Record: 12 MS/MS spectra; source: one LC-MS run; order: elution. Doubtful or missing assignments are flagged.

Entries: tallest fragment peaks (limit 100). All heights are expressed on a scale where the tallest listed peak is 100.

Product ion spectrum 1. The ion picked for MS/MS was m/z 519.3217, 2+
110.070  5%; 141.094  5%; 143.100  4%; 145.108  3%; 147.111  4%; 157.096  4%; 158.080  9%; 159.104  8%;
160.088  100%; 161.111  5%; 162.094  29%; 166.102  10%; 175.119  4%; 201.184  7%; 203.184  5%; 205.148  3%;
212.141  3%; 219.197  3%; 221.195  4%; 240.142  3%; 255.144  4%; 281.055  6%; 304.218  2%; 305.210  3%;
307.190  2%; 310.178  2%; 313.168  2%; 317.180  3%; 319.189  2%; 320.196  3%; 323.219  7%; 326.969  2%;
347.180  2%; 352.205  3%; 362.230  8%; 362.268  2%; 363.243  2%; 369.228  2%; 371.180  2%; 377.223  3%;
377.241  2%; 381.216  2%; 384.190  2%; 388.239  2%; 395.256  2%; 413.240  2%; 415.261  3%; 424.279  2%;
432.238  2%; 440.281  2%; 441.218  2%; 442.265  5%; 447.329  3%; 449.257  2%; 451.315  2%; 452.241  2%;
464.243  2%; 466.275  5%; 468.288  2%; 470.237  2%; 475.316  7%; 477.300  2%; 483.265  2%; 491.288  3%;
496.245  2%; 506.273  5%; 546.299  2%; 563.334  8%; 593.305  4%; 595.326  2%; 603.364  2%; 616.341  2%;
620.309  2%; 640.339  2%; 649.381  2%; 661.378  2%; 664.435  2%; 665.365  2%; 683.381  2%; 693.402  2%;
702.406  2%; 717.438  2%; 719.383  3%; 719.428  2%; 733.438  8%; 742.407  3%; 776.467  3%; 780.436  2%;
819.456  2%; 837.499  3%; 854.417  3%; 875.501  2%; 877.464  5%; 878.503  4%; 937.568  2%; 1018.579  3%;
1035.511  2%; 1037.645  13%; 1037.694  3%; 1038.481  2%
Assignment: [iTRAQ8plex]-GIPPPPR
Est. probability: 0.55
Alternatives: [iTRAQ8plex]-GLPPPPR - 0.35
Precursor neutral mass: 1036.629 Da
Annotated peaks for the leading candidate: 1037.645 (precursor), 362.230 (b1), 563.334 (y5), 475.316 (b2), 466.275 (y4), 175.119 (y1), 255.144 (y2-NH3), 305.210 (cleaved tag), 352.205 (y3-NH3), 447.329 (a2), 449.257 (y4-NH3), 546.299 (y5-NH3), 369.228 (y3)

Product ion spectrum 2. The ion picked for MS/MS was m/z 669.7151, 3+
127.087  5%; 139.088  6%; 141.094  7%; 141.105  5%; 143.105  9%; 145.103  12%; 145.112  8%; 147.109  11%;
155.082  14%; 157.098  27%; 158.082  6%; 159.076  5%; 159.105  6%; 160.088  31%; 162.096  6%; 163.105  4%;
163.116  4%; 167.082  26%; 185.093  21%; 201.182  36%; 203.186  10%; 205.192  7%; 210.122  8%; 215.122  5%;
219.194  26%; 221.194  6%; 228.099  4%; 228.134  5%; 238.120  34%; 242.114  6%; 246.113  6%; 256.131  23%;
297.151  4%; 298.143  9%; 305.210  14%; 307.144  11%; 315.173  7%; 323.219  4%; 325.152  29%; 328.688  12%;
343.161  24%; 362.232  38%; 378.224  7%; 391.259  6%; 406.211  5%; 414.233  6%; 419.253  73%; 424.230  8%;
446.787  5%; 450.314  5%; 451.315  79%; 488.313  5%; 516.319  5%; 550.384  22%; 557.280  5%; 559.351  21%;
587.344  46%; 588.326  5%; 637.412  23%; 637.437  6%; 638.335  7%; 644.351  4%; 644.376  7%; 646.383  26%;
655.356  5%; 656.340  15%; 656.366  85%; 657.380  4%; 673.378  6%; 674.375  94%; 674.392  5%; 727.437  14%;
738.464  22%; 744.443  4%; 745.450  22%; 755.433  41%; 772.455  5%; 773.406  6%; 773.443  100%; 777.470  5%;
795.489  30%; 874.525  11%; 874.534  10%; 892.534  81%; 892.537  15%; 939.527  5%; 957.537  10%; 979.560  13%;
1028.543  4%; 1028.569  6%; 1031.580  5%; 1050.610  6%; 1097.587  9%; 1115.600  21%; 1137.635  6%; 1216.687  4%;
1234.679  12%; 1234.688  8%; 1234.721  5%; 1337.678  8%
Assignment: [iTRAQ8plex]-GGPASVPSASPGTSVK[iTRAQ8plex]
Est. probability: 0.99
PTMs: an iTRAQ 8-plex tag on the N-terminus and an iTRAQ 8-plex tag on K16 | Matched intensity: 61% | Precursor neutral mass: 2006.123 Da | Order not shown by the fragments: P3-A4
Annotated peaks: 773.443 (b6), 674.375 (b5), 656.366 (b5-H2O), 451.315 (y1), 419.253 (b2), 587.344 (b4), 755.433 (b6-H2O), 362.232 (b1), 795.489 (y5), 157.098 (PS-CO internal), 167.082 (PS-H2O internal), 646.383 (a5), 343.161 (PSAS internal), 637.412 (y3), 550.384 (y2), 745.450 (a6), 738.464 (y4), 559.351 (a4), 1115.600 (b10), 185.093 (PS internal), 892.537 (y6), 155.082 (GP internal), 305.210 (cleaved tag), 979.560 (y7), 957.537 (b8), 874.534 (y6-H2O), 1097.587 (b10-H2O), 1234.688 (y10), 391.259 (a2), 242.114 (SPG internal), 1137.635 (y9), 1050.610 (y8), 1028.569 (b9), 777.470 (y5-H2O), 488.313 (a3), 127.087 (GP-CO internal), 159.076 (AS internal), 939.527 (b8-H2O), 1216.687 (y10-H2O)

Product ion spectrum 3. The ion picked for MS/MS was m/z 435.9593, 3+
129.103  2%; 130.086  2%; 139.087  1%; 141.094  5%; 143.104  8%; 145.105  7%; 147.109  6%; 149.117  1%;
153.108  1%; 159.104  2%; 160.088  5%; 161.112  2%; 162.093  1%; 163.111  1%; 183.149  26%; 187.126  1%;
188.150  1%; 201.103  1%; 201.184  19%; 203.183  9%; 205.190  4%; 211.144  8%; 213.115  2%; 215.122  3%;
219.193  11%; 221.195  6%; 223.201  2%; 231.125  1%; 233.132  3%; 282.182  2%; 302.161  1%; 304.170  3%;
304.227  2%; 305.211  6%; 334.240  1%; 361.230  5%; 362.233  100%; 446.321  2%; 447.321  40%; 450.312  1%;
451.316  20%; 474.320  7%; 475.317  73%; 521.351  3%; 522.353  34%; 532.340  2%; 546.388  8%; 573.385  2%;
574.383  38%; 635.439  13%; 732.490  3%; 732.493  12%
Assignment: [iTRAQ8plex]-GIVPLAK[iTRAQ8plex]
Est. probability: 0.99
PTMs: an iTRAQ 8-plex tag on the N-terminus and an iTRAQ 8-plex tag on K7 | Matched intensity: 73% | Precursor neutral mass: 1304.856 Da | Order not shown by the fragments: none
Annotated peaks: 362.233 (b1), 475.317 (b2), 447.321 (a2), 574.383 (b3), 522.353 (y2), 183.149 (PL-CO internal), 451.316 (y1), 635.439 (y3), 732.493 (y4), 211.144 (PL internal), 546.388 (a3), 305.211 (cleaved tag), 282.182 (PLA internal), 334.240 (a1)

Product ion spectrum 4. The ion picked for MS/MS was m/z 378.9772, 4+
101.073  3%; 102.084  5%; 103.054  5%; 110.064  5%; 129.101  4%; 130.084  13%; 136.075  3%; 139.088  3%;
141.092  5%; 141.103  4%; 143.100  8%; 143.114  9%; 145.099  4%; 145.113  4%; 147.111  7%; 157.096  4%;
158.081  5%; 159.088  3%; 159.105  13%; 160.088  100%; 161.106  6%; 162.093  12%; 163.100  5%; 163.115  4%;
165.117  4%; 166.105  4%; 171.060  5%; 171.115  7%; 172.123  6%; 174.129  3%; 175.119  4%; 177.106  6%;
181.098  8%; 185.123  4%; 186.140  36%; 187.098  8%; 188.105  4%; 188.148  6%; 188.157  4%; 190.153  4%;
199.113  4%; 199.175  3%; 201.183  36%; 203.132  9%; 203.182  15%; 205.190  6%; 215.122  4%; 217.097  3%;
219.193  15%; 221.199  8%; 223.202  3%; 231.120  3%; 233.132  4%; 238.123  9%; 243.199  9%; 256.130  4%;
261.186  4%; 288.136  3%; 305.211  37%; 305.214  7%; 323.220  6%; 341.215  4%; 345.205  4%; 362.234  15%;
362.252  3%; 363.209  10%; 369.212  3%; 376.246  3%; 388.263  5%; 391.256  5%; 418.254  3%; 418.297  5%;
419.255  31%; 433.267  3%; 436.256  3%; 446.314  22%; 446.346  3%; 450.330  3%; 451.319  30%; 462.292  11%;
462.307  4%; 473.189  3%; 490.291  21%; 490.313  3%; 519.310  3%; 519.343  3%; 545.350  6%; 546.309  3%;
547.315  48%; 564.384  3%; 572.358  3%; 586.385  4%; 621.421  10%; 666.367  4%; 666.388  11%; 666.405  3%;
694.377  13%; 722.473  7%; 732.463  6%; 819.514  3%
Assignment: [iTRAQ8plex]-GGAGFPTGLK[iTRAQ8plex]
Est. probability: 0.99
PTMs: an iTRAQ 8-plex tag on the N-terminus and an iTRAQ 8-plex tag on K10 | Matched intensity: 25% | Precursor neutral mass: 1511.880 Da | Order not shown by the fragments: G8-L9
Annotated peaks: 547.315 (b4), 419.255 (b2), 451.319 (y1), 490.291 (b3), 362.234 (b1), 694.377 (b5), 462.292 (a3), 666.388 (a5), 621.421 (y3), 305.214 (cleaved tag), 722.473 (y4), 391.256 (a2), 256.130 (PTG internal), 819.514 (y5), 369.212 (PTGL internal)

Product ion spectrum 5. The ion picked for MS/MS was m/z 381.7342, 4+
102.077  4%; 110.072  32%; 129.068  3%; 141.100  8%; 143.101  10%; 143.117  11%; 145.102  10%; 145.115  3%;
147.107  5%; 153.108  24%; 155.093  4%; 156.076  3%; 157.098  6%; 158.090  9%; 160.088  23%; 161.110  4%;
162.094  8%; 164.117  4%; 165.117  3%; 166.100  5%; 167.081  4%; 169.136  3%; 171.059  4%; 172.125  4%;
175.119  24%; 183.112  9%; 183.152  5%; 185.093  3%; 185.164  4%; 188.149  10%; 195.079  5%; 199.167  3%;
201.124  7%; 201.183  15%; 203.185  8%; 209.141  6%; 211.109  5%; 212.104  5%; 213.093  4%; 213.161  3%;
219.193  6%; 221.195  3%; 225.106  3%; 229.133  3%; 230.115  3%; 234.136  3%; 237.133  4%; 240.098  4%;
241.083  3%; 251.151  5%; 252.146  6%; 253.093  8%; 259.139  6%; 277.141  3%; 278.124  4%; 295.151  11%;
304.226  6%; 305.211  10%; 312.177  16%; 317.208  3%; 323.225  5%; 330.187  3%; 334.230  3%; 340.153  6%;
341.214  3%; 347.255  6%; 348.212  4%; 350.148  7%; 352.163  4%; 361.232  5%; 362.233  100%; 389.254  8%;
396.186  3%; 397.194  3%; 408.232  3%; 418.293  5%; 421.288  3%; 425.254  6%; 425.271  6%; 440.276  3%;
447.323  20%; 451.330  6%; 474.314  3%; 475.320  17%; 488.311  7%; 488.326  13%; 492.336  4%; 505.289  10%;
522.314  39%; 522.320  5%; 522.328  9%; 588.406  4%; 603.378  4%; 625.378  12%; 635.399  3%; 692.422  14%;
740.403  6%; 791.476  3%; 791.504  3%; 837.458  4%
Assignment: [iTRAQ8plex]-GLLVPDHVITR
Est. probability: 0.99
PTMs: an iTRAQ 8-plex tag on the N-terminus | Matched intensity: 35% | Precursor neutral mass: 1522.908 Da | Order not shown by the fragments: I9-T10
Annotated peaks: 362.233 (b1), 110.072 (imm(H)), 175.119 (y1), 447.323 (a2), 475.320 (b2), 488.326 (y4), 625.378 (y5), 305.211 (cleaved tag), 158.090 (y1-NH3), 389.254 (y3), 350.148 (PDH internal), 259.139 (y2-NH3), 740.403 (y6), 837.458 (y7), 352.163 (DHV internal), 588.406 (b3)

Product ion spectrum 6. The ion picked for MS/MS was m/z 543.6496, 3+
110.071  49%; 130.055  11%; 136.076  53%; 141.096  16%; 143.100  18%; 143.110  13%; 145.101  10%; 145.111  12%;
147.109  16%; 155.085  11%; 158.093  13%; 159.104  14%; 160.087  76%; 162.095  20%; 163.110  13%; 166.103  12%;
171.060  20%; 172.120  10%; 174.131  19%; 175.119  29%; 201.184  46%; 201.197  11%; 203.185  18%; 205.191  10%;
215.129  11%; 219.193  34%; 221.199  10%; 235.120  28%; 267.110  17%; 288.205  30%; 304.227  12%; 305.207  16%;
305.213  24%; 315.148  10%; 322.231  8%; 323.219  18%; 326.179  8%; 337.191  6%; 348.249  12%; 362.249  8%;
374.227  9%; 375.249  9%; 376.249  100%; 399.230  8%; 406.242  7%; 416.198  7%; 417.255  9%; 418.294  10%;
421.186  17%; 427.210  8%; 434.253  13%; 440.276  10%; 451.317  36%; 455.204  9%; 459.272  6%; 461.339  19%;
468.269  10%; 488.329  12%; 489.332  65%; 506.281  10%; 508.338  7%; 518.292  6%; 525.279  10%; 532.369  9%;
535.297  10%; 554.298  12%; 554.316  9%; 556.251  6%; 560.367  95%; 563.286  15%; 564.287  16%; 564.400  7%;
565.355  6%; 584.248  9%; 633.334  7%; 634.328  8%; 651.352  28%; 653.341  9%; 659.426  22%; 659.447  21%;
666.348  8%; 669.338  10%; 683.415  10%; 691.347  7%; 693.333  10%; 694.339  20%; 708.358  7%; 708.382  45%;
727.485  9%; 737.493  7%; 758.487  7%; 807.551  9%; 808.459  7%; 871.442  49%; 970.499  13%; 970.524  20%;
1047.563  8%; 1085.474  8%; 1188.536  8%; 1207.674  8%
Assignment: [iTRAQ8plex]-ALAVVYGPHEIR
Est. probability: 0.99
PTMs: an iTRAQ 8-plex tag on the N-terminus | Matched intensity: 42% | Precursor neutral mass: 1627.927 Da | Order not shown by the fragments: H9-E10
Annotated peaks: 376.249 (b1), 560.367 (b3), 489.332 (b2), 136.076 (imm(Y)), 110.071 (imm(H)), 871.442 (y7), 708.382 (y6), 288.205 (y2), 175.119 (y1), 651.352 (y5), 305.213 (cleaved tag), 659.447 (b4), 461.339 (a2), 421.186 (GPHE internal), 970.499 (y8), 158.093 (y1-NH3), 348.249 (a1), 554.298 (y4), 535.297 (y9²⁺), 532.369 (a3), 455.204 (YGPH internal), 326.179 (y5²⁺), 634.328 (y5-NH3), 399.230 (y3-H2O), 691.347 (y6-NH3)

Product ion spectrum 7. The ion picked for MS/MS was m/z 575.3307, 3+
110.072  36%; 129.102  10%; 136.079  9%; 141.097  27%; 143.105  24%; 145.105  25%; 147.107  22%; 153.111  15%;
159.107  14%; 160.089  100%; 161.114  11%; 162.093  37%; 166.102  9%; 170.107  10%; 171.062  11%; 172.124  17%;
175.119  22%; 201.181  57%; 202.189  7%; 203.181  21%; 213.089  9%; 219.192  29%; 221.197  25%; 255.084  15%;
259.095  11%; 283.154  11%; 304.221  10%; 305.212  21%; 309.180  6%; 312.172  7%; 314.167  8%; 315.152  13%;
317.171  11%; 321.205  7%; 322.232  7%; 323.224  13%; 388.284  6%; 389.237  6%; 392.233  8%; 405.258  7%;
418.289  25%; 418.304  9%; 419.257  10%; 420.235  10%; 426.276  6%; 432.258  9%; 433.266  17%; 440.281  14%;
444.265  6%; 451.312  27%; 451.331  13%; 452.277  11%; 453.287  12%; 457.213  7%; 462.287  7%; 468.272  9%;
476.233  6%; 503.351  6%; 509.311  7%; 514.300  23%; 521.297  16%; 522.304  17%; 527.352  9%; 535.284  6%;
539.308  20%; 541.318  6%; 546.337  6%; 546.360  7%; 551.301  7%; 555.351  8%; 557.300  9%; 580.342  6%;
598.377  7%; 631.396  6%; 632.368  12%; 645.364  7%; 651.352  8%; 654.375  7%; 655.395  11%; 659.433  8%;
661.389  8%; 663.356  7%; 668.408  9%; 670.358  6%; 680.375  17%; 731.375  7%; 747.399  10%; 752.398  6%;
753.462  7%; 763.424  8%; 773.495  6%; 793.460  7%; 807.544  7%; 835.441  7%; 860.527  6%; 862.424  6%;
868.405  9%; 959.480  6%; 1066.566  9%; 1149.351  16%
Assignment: [iTRAQ8plex]-LHLPPDLSDTVGR
Est. probability: 0.90
PTMs: an iTRAQ 8-plex tag on the N-terminus | Matched intensity: 12% | Precursor neutral mass: 1722.970 Da | Order not shown by the fragments: L3-P4, L7-D9, T10-G12
Annotated peaks: 110.072 (imm(H)), 418.289 (b1), 175.119 (y1), 305.212 (cleaved tag), 747.399 (y7), 432.258 (y4), 527.352 (a2), 555.351 (b2), 580.342 (b8-H2O²⁺), 862.424 (y8), 959.480 (y9)

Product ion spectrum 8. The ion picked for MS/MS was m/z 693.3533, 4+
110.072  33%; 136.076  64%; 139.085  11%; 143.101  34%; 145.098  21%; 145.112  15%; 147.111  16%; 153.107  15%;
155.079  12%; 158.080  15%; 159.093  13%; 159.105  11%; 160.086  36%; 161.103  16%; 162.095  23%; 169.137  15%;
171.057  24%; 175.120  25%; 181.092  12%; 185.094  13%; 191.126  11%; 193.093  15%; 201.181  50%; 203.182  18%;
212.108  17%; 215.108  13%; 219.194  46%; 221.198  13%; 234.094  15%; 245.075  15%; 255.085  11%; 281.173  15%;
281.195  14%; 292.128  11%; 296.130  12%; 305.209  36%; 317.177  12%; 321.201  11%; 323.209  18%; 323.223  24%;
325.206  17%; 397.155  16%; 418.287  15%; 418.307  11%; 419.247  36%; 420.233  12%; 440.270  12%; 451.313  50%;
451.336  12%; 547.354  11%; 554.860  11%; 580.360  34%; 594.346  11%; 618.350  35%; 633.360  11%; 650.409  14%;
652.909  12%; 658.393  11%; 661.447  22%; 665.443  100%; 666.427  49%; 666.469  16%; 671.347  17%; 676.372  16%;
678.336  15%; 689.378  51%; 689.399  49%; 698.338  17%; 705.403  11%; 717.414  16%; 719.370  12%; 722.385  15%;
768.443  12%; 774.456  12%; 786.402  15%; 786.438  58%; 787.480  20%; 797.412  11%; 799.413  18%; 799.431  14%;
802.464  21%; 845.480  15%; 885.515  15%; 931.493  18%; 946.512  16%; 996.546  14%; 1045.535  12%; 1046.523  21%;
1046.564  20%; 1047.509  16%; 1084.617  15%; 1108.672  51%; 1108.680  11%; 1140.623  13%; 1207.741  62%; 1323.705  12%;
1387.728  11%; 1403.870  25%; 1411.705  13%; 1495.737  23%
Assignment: [iTRAQ8plex]-NAQAIEDMVGYAQETQHEK[iTRAQ8plex]
Est. probability: 0.99
PTMs: an iTRAQ 8-plex tag on the N-terminus and an iTRAQ 8-plex tag on K19 | Matched intensity: 22% | Precursor neutral mass: 2769.384 Da | Order not shown by the fragments: A2-Q3, V9-G10, Y11-E14
Annotated peaks: 136.076 (imm(Y)), 689.378 (b4), 451.313 (y1), 419.247 (b1), 305.209 (cleaved tag), 618.350 (b3), 580.360 (y2), 110.072 (imm(H)), 802.464 (b5), 1046.523 (b7), 931.493 (b6), 717.414 (y3), 946.512 (y5), 845.480 (y4), 719.370 (y9²⁺), 797.412 (y11²⁺)

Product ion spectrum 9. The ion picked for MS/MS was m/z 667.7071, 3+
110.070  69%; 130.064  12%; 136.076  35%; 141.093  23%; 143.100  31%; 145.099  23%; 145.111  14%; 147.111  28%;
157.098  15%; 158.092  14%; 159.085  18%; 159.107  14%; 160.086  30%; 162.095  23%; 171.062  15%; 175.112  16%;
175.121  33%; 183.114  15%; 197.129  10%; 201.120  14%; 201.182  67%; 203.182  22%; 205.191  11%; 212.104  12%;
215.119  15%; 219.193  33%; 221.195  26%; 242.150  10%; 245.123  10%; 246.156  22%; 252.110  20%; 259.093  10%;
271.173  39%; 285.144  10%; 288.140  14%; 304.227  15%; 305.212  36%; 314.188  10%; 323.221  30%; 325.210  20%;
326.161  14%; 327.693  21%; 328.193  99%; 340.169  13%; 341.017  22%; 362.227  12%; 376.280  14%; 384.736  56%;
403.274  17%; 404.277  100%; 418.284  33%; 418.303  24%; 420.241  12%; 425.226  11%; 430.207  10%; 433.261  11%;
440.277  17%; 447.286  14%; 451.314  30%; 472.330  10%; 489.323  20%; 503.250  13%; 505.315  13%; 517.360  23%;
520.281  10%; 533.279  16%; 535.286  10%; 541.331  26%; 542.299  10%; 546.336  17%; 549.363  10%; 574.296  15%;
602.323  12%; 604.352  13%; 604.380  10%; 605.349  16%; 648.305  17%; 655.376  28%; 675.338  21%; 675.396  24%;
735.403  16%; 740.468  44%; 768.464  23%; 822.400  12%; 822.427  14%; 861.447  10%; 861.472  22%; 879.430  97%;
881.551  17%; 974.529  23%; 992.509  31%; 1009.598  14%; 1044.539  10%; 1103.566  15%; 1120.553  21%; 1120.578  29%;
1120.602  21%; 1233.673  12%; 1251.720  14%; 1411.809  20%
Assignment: [iTRAQ8plex]-VHNLLQLGFTAQEAR
Est. probability: 0.99
PTMs: an iTRAQ 8-plex tag on the N-terminus | Matched intensity: 40% | Precursor neutral mass: 2000.099 Da | Order not shown by the fragments: Q12-E13
Annotated peaks: 404.277 (b1), 328.193 (b3²⁺), 879.430 (y8), 110.070 (imm(H)), 384.736 (b4²⁺), 740.468 (a4), 271.173 (b2²⁺), 305.212 (cleaved tag), 175.121 (y1), 992.509 (y9), 1120.578 (y10), 655.376 (b3), 541.331 (b2), 768.464 (b4), 246.156 (y2), 675.338 (y6), 881.551 (b5), 574.296 (y5), 1103.566 (y10-NH3), 1009.598 (b6), 158.092 (y1-NH3), 376.280 (a1), 503.250 (y4), 505.315 (b6²⁺), 1233.673 (y11), 822.400 (y7)

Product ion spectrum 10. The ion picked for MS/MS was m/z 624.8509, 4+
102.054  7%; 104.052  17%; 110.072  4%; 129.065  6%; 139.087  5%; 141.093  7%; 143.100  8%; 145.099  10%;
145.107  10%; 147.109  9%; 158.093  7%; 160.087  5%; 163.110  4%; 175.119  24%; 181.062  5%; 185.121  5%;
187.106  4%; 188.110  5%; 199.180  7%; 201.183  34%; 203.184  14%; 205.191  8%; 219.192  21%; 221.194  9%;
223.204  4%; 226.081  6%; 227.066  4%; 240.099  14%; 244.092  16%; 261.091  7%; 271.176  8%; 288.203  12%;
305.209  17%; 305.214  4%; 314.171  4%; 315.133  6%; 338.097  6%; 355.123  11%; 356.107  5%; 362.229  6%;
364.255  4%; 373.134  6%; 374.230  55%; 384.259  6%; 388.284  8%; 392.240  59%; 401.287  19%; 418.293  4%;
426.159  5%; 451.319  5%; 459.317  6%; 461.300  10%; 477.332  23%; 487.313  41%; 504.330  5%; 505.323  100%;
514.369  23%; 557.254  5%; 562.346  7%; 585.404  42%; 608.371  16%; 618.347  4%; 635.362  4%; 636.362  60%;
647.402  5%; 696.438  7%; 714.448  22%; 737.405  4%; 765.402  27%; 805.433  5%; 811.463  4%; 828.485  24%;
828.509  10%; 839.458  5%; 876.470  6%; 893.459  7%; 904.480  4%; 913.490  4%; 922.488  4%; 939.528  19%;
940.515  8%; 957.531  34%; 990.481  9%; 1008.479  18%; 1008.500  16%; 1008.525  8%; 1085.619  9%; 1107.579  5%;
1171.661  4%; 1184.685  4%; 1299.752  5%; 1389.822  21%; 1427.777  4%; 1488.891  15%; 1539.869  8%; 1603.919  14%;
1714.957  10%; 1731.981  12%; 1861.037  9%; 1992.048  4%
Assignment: [iTRAQ8plex]-SLMEQDVK[iTRAQ8plex]ENEALLLR
Est. probability: 0.99
PTMs: an iTRAQ 8-plex tag on the N-terminus and an iTRAQ 8-plex tag on K8 | Matched intensity: 66% | Precursor neutral mass: 2495.374 Da | Order not shown by the fragments: none
Annotated peaks: 505.323 (b2), 636.362 (b3), 392.240 (b1), 585.404 (y5), 487.313 (b2-H2O), 957.531 (y8), 765.402 (b4), 175.119 (y1), 828.485 (y7), 477.332 (a2), 514.369 (y4), 714.448 (y6), 1389.822 (y9), 401.287 (y3), 939.528 (y8-H2O), 305.209 (cleaved tag), 104.052 (imm(M)), 1008.500 (b6), 608.371 (a3), 244.092 (QD internal), 1488.891 (y10), 1603.919 (y11), 1731.981 (y12), 288.203 (y2), 355.123 (EQD-H2O internal), 1714.957 (y12-NH3), 1861.037 (y13), 990.481 (b6-H2O), 1539.869 (b8), 940.515 (y8-NH3), 271.176 (y2-NH3), 696.438 (y6-H2O), 102.054 (imm(E)), 893.459 (b5), 261.091 (ME internal), 158.093 (y1-NH3), 562.346 (K[iTRAQ8plex]E internal), 384.259 (y3-NH3), 373.134 (EQD internal), 1107.579 (b7), 647.402 (DVK[iTRAQ8plex] internal), 805.433 (K[iTRAQ8plex]ENE internal), 811.463 (y7-NH3), 364.255 (a1), 314.171 (EAL internal), 922.488 (y13-NH3²⁺), 1992.048 (y14), 618.347 (b3-H2O)

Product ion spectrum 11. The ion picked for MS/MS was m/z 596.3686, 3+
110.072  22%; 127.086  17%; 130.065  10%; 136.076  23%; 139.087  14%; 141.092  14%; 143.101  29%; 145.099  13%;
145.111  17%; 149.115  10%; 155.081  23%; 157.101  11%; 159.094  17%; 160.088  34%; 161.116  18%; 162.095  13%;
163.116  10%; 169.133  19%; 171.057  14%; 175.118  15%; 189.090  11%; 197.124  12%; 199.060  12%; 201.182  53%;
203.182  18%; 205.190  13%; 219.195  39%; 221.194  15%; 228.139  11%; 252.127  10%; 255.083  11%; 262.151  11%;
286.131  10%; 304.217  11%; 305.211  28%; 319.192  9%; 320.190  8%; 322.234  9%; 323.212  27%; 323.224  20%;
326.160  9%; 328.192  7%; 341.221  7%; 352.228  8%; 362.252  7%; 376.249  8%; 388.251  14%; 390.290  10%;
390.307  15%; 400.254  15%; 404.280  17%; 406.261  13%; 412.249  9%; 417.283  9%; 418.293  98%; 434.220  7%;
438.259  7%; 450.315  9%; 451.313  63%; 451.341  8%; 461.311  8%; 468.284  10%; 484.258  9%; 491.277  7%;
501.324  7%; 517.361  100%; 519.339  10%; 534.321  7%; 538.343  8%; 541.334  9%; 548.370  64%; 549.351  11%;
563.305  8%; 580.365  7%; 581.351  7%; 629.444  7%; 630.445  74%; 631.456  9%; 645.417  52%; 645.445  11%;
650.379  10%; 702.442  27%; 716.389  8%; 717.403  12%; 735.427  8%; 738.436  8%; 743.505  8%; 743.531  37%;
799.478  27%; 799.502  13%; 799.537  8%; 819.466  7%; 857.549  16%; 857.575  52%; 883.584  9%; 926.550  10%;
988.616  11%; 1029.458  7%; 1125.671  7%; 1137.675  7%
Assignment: [iTRAQ8plex]-LVLLNMPGPPK[iTRAQ8plex]
Est. probability: 0.99
PTMs: an iTRAQ 8-plex tag on the N-terminus and an iTRAQ 8-plex tag on K11 | Matched intensity: 39% | Precursor neutral mass: 1786.084 Da | Order not shown by the fragments: none
Annotated peaks: 517.361 (b2), 418.293 (b1), 630.445 (b3), 548.370 (y2), 451.313 (y1), 857.575 (b5), 645.417 (y3), 743.531 (b4), 305.211 (cleaved tag), 702.442 (y4), 323.212 (y3²⁺), 390.307 (a1), 400.254 (y5²⁺), 799.502 (y5), 988.616 (b6), 1125.671 (b8-NH3)

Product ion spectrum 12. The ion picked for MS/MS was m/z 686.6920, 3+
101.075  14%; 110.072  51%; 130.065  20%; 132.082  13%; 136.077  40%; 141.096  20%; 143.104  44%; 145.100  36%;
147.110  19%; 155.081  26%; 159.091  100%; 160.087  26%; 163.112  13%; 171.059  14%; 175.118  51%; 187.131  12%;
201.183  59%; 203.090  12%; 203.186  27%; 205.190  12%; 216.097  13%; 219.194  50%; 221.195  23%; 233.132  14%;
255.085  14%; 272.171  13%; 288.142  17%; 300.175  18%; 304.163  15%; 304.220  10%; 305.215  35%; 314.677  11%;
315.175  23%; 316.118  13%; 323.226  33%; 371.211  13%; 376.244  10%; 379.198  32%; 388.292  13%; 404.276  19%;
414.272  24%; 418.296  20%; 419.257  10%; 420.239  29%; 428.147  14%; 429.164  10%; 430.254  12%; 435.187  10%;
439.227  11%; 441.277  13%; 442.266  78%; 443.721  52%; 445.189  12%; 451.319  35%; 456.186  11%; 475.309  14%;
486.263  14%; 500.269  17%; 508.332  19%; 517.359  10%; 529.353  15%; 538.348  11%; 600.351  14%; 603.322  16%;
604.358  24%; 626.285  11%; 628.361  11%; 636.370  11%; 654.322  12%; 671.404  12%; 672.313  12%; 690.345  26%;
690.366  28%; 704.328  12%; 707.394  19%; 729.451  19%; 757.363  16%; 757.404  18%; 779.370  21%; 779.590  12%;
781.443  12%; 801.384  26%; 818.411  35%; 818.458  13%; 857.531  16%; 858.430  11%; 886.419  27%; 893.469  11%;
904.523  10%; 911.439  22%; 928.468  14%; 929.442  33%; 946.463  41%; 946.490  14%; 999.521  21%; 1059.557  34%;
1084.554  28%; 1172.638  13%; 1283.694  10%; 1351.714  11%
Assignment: [iTRAQ8plex]-HWEEILQQSLWER
Est. probability: 0.99
PTMs: an iTRAQ 8-plex tag on the N-terminus | Matched intensity: 37% | Precursor neutral mass: 2057.054 Da | Order not shown by the fragments: L10-W11
Annotated peaks: 159.091 (imm(W)), 442.266 (b1), 443.721 (b4²⁺), 175.118 (y1), 110.072 (imm(H)), 946.463 (y7), 818.411 (y6), 1059.557 (y8), 929.442 (y7-NH3), 379.198 (b3²⁺), 690.366 (y5), 886.419 (b4), 801.384 (y6-NH3), 414.272 (a1), 999.521 (b5), 757.404 (b3), 500.269 (b5²⁺), 603.322 (y4), 304.163 (y2), 600.351 (a2), 928.468 (y7-H2O), 1172.638 (y9), 314.677 (b2²⁺), 628.361 (b2), 1351.714 (b8-NH3), 1283.694 (y10-H2O)

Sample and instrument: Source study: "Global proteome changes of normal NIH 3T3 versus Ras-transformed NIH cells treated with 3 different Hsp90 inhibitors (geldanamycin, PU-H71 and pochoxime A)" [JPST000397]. The sample material stems from Mus musculus. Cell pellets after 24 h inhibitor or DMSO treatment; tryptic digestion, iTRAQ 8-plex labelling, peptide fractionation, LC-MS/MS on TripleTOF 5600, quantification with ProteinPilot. Conditions of this sample: material: cultured fibroblast cells; time: 24 h treatment; medium: DMEM with 10% fetal bovine serum; mixed in run: normal NIH-3T3 and Ras-transformed NIH-3T3 cells treated with vehicle (DMSO), geldanamycin, PU-H71 or pochoxime A. The enzyme used for digestion was trypsin. Spectra were acquired on TripleTOF 5600.